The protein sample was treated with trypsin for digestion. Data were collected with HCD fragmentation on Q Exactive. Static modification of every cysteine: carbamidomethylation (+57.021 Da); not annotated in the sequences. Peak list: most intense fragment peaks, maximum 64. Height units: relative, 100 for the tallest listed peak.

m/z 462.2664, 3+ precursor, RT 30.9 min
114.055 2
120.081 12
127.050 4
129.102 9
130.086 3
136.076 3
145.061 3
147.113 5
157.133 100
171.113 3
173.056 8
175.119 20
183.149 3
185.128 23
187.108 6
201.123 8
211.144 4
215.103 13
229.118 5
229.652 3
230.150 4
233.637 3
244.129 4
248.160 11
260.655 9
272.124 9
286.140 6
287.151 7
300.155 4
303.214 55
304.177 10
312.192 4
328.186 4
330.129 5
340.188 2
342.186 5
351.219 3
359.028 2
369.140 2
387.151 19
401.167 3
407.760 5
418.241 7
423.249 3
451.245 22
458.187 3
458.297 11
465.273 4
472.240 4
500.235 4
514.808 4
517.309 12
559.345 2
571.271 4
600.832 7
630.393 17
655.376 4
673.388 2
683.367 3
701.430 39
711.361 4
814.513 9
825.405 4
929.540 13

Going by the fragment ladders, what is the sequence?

The precursor m/z of 462.2664 at charge 3+ translates to a neutral mass of 1383.777 Da.

Series: y; read from: C-terminus; start: water plus a proton (19.018):
y1 175.119: +156.101 = R
y2 303.214: +128.095 = K
y3 418.241: +115.027 = D
y4 517.309: +99.068 = V
y5 630.393: +113.084 = L/I
y6 701.430: +71.037 = A
y7 814.513: +113.083 = L/I
y8 929.540: +115.027 = D
Remaining mass between the last y ion and MH+: 455.24 = an unread stretch

b ions, from the N-terminus, starting at a proton (1.007):
b2 185.128: +184.121 = a gap (could be A + L/I, in either order)
b? 571.271: +386.143 = an unread stretch

From b 185.128, y 929.540 and the neutral mass: 271.12 = a gap (could be D + R, in either order)

That gives <gap 184.121><gap 271.12>DLALVDKR; these steps do not settle the rest. Read L as L or I.

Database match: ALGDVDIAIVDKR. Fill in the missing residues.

- AL: calculated 184.121, observed 184.121
- GDV: calculated 271.117, observed 271.12
Peptide mass: 1383.772 Da (calculated).

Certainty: confident, 99%
Peaks accounted for:
mz,ion
145.061,internal GD-CO
157.133,a2
171.113,internal LG
173.056,internal GD
175.119,y1
185.128,b2
187.108,internal DV-CO
201.123,internal DI-CO
215.103,internal DV
229.118,internal DI
244.129,internal DK
272.124,internal GDV
286.140,internal LGD
300.155,internal DIA
303.214,y2
328.186,internal VDI
330.129,internal DVD
351.219,y6(2+)
387.151,internal GDVD
407.760,y7(2+)
418.241,y3
465.273,y8(2+)
514.808,y9(2+)
517.309,y4
571.271,b6
600.832,y11(2+)
630.393,y5
701.430,y6
814.513,y7
929.540,y8
Likely interfering peptide: FRFPYNTPLTK/3 at m/z 461.92, with y1 147.113, y2 248.160, b2 304.177, b3 451.245, y4 458.297, y5 559.345, y6 673.388, b5 711.361, b6 825.405